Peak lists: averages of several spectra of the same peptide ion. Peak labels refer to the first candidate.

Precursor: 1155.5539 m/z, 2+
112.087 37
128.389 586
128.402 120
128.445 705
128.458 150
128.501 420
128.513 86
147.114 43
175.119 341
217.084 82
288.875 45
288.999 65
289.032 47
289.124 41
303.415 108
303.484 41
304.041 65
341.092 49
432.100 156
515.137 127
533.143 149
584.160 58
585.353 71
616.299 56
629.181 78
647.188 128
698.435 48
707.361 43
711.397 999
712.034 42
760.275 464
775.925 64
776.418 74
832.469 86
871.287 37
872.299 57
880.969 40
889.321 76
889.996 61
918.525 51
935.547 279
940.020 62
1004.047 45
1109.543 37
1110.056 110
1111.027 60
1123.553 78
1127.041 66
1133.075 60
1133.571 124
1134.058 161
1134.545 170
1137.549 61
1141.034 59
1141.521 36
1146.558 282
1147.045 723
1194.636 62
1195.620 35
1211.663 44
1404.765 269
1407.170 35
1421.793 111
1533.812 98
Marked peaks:
| m/z | ion |
|---|---|
| 175.12 | y1 +R |
| 935.55 | y8 |
| 1211.66 | y10 +FE |
| 1421.79 | y12 +PI |
| 711.40 | y12^2 |
| 775.93 | y13^2 +E |
| 832.47 | y14^2 +I |
| 940.02 | y16^2 +TN |
| 1004.05 | y17^2 +Q |
| 304.04 | b2 +C(pyrocam)C(cam) |
| 432.10 | b3 +Q |
| 533.14 | b4 +T |
| 647.19 | b5 +N |
| 760.28 | b6 +I |
| 889.32 | b7 +E |
| 585.35 | y5-NH3 |
| 698.44 | y6-NH3 |
| 918.53 | y8-NH3 |
| 1194.64 | y10-NH3 |
| 1404.77 | y12-NH3 |
| 1533.81 | y13-NH3 |
| 880.97 | y15-NH3^2 |
| 515.14 | b4-H2O |
| 629.18 | b5-H2O |
| 871.29 | b7-H2O |
| 872.30 | b7-NH3 |
| 1146.56 | p-H2O^2 |
| 1147.05 | p-NH3^2 |
| 112.09 | immonium R-NH3 |
| 776.42 | y13^2+i |
| 1195.62 | y10-NH3+i |
Candidates, best first:
- C(pyrocam)C(cam)QTNIEPIFEGYISALRR (prob. 0.99)
Explained intensity: 57%
Stretches of unproven order: C1-C2, P8-I9, F10-E11, G12-R18

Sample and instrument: Sample from Escherichia coli. Fragmentation by HCD.